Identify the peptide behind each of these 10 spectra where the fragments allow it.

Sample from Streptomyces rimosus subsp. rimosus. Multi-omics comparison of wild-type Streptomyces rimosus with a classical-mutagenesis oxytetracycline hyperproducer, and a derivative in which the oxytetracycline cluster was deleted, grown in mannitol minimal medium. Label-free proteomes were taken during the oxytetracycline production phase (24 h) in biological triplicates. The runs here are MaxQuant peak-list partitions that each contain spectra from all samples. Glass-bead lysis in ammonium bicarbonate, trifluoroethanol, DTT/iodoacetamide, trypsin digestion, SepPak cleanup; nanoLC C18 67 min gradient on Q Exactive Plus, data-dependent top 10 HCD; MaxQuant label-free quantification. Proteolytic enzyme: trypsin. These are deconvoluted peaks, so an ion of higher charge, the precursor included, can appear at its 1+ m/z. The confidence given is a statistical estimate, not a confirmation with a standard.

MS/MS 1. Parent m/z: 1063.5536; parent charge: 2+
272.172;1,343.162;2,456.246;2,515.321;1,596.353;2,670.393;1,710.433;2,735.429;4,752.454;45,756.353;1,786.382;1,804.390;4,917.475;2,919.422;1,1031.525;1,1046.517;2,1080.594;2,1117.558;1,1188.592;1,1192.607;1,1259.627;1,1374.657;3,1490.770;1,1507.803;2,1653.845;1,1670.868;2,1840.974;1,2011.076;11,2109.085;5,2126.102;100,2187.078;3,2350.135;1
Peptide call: DAVGLYGGAIEAAADPQVRPR
Confidence: firm
Also possible: none close
Chemical formula: C92H148N28O30 | Bonds covered: 13 of 20 | Protein's organism: Streptomyces rimosus
Matched peaks: 2126.10 precursor; 752.45 y6; 2011.08 y20; 735.43 y6-NH3; 804.39 b9; 1374.66 b15; 1080.59 y10; 343.16 b4; 1046.52 b11; 456.25 b5; 1670.87 y16; 917.48 b10; 1507.80 y15; 272.17 y2; 1840.97 y18; 1490.77 y15-NH3; 1188.59 b13; 1259.63 b14; 1192.61 y11-NH3; 786.38 b9-H2O; 1117.56 b12; 1653.85 y16-NH3

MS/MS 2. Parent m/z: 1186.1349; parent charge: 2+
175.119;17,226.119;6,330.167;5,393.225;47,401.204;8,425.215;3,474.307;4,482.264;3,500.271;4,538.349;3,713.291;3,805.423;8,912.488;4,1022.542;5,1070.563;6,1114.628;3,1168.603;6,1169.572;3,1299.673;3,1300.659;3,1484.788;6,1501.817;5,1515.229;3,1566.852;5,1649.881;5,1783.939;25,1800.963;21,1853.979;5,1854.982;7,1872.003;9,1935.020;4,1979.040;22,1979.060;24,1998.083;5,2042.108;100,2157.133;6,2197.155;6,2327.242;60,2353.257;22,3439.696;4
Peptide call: TLDAVAPTTGPTATIRPSLDAFR
Confidence: good
Also possible: none close
Chemical formula: C104H171N29O34 | Bonds covered: 9 of 22 | Protein's organism: Streptomyces rimosus
Matched peaks: 2042.11 y20; 393.23 y3; 1783.94 y17-NH3; 1979.04 b20; 1800.96 y17; 175.12 y1; 1872.00 y18; 805.42 y7; 401.20 b4; 1854.98 y18-NH3; 2157.13 y21; 1070.56 y21-NH3^2+; 2197.16 b22; 1484.79 y14-NH3; 1566.85 b16; 330.17 b3; 1501.82 y14; 1853.98 y18-H2O; 500.27 b5; 482.26 b5-H2O

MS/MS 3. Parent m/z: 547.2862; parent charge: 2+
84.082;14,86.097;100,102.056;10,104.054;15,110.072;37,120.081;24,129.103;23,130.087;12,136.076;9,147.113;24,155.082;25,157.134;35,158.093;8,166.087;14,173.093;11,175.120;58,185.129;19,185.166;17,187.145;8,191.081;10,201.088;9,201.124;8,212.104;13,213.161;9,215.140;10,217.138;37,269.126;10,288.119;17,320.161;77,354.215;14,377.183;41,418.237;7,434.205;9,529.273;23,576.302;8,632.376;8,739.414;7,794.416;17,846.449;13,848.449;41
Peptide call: EAVGGSFLGTR
Confidence: good
Also possible: none close
Chemical formula: C47H76N14O16 | Bonds covered: 3 of 10 | Protein's organism: Streptomyces rimosus
Matched peaks: 86.10 imm L/I; 175.12 y1; 120.08 imm F; 794.42 y8; 173.09 a2; 102.06 a1; 201.09 b2; 158.09 y1-NH3

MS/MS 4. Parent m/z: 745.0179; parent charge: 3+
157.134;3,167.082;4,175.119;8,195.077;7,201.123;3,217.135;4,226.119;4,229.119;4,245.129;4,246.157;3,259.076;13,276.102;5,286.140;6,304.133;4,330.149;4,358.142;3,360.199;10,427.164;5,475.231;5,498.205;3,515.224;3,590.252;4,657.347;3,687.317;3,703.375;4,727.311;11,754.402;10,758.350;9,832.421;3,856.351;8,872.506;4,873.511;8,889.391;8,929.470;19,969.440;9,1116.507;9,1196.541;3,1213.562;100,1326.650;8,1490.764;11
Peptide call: QM[+15.9949]VSAATAMIPFLEHDDANR
Confidence: firm
Also possible: none close
Chemical formula: C94H149N27O32S2 | Bonds covered: 11 of 19 | Protein's organism: Streptomyces rimosus
Matched peaks: 1213.56 y10; 259.08 b2-NH3; 727.31 y6; 360.20 y3; 1116.51 y9; 969.44 y8; 758.35 b8-H2O; 856.35 y7; 175.12 y1; 889.39 b9-H2O; 1326.65 y11; 475.23 y4; 276.10 b2; 590.25 y5; 245.13 PF internal; 217.14 PF-CO internal; 304.13 TAM internal; 1196.54 y10-NH3; 515.22 b5-H2O; 687.32 b7-H2O; 358.14 b3-NH3

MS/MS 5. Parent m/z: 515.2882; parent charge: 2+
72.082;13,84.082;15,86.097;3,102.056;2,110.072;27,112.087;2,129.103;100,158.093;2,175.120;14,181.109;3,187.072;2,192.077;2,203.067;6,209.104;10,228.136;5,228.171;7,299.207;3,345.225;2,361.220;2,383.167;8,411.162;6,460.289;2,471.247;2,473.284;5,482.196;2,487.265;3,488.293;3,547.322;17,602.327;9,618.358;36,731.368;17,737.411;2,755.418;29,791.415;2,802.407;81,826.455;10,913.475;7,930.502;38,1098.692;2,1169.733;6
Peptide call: VKAEEQGLR
Confidence: firm
Also possible: none close
Chemical formula: C43H76N14O15 | Bonds covered: 7 of 8 | Protein's organism: Streptomyces rimosus
Matched peaks: 802.41 y7; 930.50 y8; 731.37 y6; 84.08 imm K-NH3; 175.12 y1; 72.08 imm V; 602.33 y5; 913.48 y8-NH3; 228.17 b2; 473.28 y4; 86.10 imm L/I; 299.21 b3; 158.09 y1-NH3; 102.06 imm E; 345.23 y3; 112.09 imm R-NH3

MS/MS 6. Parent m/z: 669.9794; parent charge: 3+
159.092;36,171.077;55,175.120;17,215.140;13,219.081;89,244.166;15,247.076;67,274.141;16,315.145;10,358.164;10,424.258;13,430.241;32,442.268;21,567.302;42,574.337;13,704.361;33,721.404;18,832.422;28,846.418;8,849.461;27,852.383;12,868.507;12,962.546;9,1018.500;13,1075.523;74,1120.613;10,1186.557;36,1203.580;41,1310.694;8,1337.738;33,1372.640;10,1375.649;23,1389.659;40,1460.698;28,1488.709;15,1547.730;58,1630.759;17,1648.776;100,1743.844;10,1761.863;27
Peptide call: DMITSAWQGWQHHRPSA
Confidence: firm
Also possible: none close
Chemical formula: C88H126N28O25S | Bonds covered: 13 of 16 | Protein's organism: Streptomyces rimosus
Matched peaks: 1648.78 y14; 219.08 a2; 1075.52 y9; 247.08 b2; 1547.73 y13; 567.30 y5; 1203.58 y10; 1389.66 y11; 159.09 imm W; 1186.56 y10-NH3; 704.36 y6; 430.24 y4; 832.42 y7; 1460.70 y12; 1761.86 y15; 1630.76 y14-H2O; 274.14 y3; 1018.50 y8; 215.14 IT internal; 1372.64 y11-NH3; 1743.84 y15-H2O; 315.15 WQ internal

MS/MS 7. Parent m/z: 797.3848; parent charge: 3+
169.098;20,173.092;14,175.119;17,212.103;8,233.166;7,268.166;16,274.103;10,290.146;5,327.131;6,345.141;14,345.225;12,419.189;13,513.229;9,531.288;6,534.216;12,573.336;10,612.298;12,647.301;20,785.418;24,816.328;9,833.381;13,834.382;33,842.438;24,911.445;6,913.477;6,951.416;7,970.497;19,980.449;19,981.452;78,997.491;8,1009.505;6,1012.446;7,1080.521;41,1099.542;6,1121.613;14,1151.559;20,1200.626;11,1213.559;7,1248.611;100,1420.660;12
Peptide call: FLPETTEEELTEGAGPDLDAVR with an M+1 precursor
Confidence: good
Also possible: none close
Chemical formula: C103H161N25O40 | Bonds covered: 8 of 21
Matched peaks: 842.44 y8; 785.42 y7; 970.50 y10; 175.12 y1; 345.23 y3; 573.34 y5; 233.17 a2; 913.48 y9; 1099.54 y11

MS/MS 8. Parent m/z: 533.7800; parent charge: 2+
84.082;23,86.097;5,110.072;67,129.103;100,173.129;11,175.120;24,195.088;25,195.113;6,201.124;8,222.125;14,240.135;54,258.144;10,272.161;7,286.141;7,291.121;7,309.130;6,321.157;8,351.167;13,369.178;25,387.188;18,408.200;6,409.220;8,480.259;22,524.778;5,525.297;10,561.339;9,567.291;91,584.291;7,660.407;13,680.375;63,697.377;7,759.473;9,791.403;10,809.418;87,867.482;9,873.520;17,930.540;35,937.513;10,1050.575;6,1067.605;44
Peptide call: EKEISAAYR
Confidence: firm
Also possible: none close
Chemical formula: C46H75N13O16 | Bonds covered: 7 of 8 | Protein's organism: Streptomyces rimosus
Matched peaks: 567.29 y5; 809.42 y7; 680.38 y6; 240.14 b2-H2O; 369.18 b3-H2O; 175.12 y1; 84.08 imm K-NH3; 480.26 y4; 387.19 b3; 173.13 IS-CO internal; 937.51 y8; 258.14 b2; 791.40 y7-H2O; 201.12 IS internal; 409.22 y3; 321.16 y2-NH3; 272.16 ISA internal; 524.78 precursor-H2O^2+; 86.10 imm L/I

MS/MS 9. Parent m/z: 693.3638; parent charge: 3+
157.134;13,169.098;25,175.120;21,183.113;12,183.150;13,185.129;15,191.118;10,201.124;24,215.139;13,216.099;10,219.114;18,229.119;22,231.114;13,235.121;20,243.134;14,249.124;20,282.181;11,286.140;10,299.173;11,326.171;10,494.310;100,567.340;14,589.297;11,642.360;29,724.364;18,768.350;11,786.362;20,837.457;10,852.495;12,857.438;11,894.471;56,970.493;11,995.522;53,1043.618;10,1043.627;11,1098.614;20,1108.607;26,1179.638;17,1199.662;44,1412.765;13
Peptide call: LDGSAGGVEIALTGLDDPHIK
Confidence: firm
Also possible: none close
Chemical formula: C90H148N24O32 | Bonds covered: 10 of 20 | Protein's organism: Streptomyces rimosus
Matched peaks: 494.31 y4; 894.47 y8; 995.52 y9; 1108.61 y10; 201.12 a2; 229.12 b2; 235.12 PH internal; 786.36 b9; 724.36 y6; 1179.64 y11; 185.13 IA internal; 243.13 EI internal; 215.14 LT internal; 157.13 IA-CO internal; 970.49 b11; 768.35 b9-H2O; 216.10 GSA internal; 837.46 y7; 286.14 b3

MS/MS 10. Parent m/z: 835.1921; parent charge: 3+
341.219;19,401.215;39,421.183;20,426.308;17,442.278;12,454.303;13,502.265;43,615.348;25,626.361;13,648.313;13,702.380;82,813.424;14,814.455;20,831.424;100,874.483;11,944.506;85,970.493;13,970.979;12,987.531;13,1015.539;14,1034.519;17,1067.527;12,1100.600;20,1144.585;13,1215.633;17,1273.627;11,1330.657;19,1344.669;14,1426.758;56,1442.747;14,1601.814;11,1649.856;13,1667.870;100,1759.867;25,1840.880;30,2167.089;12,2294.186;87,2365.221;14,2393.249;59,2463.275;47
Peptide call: MGILSWLVLGLIAGIIAKVLLPGR
Confidence: tentative
Also possible: none close
Matched peaks: 502.27 b5; 442.28 y4